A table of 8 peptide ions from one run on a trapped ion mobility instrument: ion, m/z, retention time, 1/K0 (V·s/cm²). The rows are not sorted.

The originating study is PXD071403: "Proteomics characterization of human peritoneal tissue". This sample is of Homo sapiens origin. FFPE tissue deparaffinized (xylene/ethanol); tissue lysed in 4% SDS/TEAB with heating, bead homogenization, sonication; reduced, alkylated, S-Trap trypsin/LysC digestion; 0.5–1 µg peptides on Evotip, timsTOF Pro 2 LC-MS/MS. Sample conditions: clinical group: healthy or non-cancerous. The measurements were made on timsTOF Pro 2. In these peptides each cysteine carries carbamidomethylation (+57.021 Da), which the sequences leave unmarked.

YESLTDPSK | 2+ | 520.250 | 10.3 min | 0.838
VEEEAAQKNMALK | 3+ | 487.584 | 9.3 min | 0.768
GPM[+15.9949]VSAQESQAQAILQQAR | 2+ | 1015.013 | 24.3 min | 1.144
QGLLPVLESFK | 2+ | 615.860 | 37.4 min | 0.919
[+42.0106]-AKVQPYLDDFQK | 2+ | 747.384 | 24.1 min | 0.994
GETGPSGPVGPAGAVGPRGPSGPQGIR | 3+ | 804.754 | 16.7 min | 0.943
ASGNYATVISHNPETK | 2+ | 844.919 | 12.7 min | 1.115
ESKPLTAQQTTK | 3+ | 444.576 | 4.9 min | 0.787